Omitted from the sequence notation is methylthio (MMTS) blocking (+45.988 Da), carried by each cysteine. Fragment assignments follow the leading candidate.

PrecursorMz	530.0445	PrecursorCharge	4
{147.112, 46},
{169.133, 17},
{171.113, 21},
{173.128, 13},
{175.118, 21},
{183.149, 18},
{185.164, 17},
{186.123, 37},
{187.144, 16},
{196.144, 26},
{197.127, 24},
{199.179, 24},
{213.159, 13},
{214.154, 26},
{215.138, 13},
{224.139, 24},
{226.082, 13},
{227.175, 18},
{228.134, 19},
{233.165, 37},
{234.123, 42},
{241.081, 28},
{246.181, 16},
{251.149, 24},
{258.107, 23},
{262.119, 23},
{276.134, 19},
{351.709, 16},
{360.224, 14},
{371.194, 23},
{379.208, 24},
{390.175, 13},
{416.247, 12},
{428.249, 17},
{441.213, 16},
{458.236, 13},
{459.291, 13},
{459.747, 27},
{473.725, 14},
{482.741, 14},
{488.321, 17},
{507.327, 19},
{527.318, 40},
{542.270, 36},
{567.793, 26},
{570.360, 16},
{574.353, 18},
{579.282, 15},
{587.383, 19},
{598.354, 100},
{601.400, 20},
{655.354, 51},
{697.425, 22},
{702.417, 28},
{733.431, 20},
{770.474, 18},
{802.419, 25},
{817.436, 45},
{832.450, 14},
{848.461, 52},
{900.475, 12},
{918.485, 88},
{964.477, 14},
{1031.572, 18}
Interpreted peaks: 147.112 = y1, 246.181 = y2, 351.709 = y6²⁺, 360.224 = y3, 371.194 = int AEVA, 390.175 = int QNF, 428.249 = b4, 459.291 = y4, 459.747 = y8²⁺, 527.318 = b5, 570.360 = y5-NH3, 587.383 = y5, 598.354 = b6, 697.425 = b7, 702.417 = y6, 817.436 = y7, 900.475 = y8-H2O, 918.485 = y8, 1031.572 = y9
Putative IDs:
1) KVAEVAVQNFITN(deam)DKVNVK - 99%
Calculated monoisotopic mass: 2116.1528 Da | Cleavages seen: 13 of 18 | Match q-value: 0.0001 | Protein match: Eukaryotic peptide chain release factor subunit 1 (SUP45, P12385) | Residues: 201-219 | Species: Saccharomyces cerevisiae | Residues whose order the peaks leave open: K1-E4, Q8-F10

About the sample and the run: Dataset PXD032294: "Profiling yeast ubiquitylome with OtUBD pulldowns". The sample was obtained from Saccharomyces cerevisiae. The sample: material: whole cell lysate, affinity pulldown eluate; medium: YPD; time: mid-exponential phase. Digestion was done with trypsin. Measured on Q Exactive.